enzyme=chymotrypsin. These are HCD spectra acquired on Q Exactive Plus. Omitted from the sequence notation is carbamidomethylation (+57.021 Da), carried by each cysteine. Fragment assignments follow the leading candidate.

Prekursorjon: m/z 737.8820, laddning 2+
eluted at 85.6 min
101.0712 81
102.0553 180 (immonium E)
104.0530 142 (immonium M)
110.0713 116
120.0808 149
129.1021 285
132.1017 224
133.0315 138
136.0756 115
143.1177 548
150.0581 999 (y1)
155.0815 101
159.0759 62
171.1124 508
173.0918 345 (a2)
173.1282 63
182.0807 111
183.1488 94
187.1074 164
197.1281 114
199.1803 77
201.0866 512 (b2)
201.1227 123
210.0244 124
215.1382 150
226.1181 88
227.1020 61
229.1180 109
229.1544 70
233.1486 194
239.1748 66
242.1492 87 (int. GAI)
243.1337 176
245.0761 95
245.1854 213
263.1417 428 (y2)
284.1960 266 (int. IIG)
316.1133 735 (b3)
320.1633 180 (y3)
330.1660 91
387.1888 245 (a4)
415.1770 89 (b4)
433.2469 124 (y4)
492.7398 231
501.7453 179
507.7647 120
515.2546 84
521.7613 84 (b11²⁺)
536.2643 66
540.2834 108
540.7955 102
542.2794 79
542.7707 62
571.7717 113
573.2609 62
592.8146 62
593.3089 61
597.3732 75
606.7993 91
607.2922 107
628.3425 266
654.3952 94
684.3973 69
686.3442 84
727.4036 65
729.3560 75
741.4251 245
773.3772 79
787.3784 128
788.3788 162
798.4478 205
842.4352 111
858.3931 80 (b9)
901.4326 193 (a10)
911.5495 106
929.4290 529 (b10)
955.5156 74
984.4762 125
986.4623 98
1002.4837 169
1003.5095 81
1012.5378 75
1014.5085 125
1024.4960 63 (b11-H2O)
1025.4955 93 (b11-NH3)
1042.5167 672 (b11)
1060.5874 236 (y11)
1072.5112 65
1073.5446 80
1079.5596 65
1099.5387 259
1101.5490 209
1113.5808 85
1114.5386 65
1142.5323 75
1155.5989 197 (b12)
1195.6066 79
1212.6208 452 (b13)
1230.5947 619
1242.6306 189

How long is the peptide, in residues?
It contains 15 residues.

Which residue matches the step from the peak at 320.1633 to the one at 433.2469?
Here the gap is 113.0836, a match for leucine or isoleucine (L/I) with its residue mass of 113.0841.

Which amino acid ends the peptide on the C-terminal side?
Methionine, symbol M.

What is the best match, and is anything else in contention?
AEDVGSNKGAIIGLM (very high, 99%)

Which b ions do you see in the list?
b2, b3, b4, b9, b10, b11, b12 and b13.

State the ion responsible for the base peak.
It is y1 at m/z 150.0581: the last residue (M), charge 1+.

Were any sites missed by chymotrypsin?
The missed-cleavage count is 1, with no cut after L14.

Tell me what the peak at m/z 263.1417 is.
Ion y2 is the peak at m/z 263.1417: the last 2 residues (LM), charge 1+.